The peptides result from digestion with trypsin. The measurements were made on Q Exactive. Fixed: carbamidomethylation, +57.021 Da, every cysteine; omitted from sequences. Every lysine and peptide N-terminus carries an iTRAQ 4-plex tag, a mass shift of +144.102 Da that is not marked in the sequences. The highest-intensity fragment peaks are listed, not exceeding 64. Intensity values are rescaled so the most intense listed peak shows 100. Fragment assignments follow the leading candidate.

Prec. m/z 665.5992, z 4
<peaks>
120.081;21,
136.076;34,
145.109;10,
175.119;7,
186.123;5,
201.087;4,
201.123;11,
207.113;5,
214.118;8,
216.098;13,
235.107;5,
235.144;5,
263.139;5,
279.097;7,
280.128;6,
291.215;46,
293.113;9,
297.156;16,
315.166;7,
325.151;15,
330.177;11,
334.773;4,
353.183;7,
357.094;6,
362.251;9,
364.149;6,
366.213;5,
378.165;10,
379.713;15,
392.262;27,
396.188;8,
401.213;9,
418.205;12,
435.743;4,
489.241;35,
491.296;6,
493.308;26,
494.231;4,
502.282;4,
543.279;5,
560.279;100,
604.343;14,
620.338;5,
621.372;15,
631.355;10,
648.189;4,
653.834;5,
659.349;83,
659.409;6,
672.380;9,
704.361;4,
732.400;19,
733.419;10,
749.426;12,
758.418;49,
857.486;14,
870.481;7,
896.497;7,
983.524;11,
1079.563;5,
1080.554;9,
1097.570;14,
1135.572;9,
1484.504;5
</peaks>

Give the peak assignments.
y1 +K = 291.22 | y2 +T = 392.26 | y3 +T = 493.31 | y4 +Q = 621.37 | y5 +Q = 749.43 | y6 +F = 896.50 | y7 +S = 983.52 | y8 +N = 1097.57 | b3 +DSA = 418.21 | b4 +A = 489.24 | b5 +A = 560.28 | b6 +V = 659.35 | b7 +V = 758.42 | b8 +V = 857.49 | b10 +YD = 1135.57 | y4-NH3 = 604.34 | y5-NH3 = 732.40 | y5-H2O 2+ = 366.21 | y8-H2O = 1079.56 | y8-NH3 = 1080.55 | a6 = 631.36 | internal NV-CO = 186.12 | internal SF-CO = 207.11 | internal NV = 214.12 | internal TN = 216.10 | internal SF = 235.11 | internal VY-CO = 235.14 | internal VY = 263.14 | internal YD = 279.10 | internal TNV-H2O = 297.16 | internal TNV = 315.17 | internal VYD = 378.17 | imm. F = 120.08 | imm. Y = 136.08 | cleaved tag = 145.11

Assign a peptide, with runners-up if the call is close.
{"DSAAAVVVYDITNVNSFQQTTK": "99%"}

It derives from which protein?
Isoform 2 of Ras-related protein Rab-6A (Rab6a, P35279-2), residues 85 to 106 (not unique: other genes encoding it, 1).

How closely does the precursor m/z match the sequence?
From the calculated m/z, 665.6009, an error of -2.5 ppm follows.

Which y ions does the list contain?
y1, y2, y3, y4, y5, y6, y7 and y8.